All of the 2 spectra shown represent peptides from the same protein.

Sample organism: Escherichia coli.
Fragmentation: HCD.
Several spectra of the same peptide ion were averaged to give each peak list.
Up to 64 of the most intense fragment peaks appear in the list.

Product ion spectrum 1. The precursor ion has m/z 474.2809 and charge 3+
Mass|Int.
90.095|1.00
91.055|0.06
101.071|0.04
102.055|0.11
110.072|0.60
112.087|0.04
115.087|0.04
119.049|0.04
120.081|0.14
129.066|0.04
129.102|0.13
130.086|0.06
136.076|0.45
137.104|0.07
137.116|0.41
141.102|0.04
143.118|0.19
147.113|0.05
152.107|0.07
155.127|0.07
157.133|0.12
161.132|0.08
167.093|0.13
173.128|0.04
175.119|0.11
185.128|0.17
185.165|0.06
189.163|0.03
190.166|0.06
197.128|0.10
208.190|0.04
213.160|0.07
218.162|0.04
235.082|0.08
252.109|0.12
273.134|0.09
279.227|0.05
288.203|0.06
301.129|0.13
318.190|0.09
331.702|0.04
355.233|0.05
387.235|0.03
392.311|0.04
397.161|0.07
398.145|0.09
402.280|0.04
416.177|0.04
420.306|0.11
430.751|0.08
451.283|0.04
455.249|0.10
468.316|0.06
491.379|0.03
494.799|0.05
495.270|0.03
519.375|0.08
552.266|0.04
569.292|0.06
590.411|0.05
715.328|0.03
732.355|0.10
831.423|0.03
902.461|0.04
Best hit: K(+8)VLAVAVYNHYK(+8) [99%]
Peaks accounted for: 110.072 = H immonium, 136.076 = Y immonium, 137.116 = y1-H2O, 155.127 = y1, 208.190 = a2, 318.190 = y2, 355.233 = LAVA internal, 392.311 = a4, 420.306 = b4, 455.249 = y3, 491.379 = a5, 519.375 = b5, 552.266 = y4-NH3, 569.292 = y4, 590.411 = b6, 715.328 = y5-NH3, 732.355 = y5, 831.423 = y6, 902.461 = y7

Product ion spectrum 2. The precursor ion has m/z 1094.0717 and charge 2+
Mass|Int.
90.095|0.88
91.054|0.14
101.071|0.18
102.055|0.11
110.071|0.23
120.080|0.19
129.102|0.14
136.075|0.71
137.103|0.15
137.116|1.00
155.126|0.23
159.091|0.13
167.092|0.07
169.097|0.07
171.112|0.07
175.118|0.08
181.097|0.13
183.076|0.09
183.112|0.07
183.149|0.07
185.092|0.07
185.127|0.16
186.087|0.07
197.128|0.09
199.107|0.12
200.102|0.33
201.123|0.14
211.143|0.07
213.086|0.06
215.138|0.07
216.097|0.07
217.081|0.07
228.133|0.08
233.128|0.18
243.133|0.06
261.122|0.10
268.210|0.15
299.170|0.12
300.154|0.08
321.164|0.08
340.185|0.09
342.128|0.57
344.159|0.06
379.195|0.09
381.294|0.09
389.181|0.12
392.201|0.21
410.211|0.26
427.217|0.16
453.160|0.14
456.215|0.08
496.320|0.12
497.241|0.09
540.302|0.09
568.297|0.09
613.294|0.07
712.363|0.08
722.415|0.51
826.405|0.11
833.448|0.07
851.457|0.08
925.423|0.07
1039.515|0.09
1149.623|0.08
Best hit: SDK(+8)ASEGELLAQVEPEDLIK(+8) [99%]
Peaks accounted for: 101.071 = Q immonium, 102.055 = E immonium, 137.116 = y1-H2O, 155.126 = y1, 268.210 = y2, 321.164 = b3-H2O, 381.294 = y3, 392.201 = b4-H2O, 410.211 = b4, 496.320 = y4, 497.241 = b5, 722.415 = y6, 833.448 = y7-H2O, 851.457 = y7, 1149.623 = y10

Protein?
ATP-dependent Clp protease ATP-binding subunit ClpX (clpX, P0A6H1).

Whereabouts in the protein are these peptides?
KVLAVAVYNHYK (86-97), SDKASEGELLAQVEPEDLIK (278-297).

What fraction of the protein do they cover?
Sequence coverage is 8% (32 of 424 residues).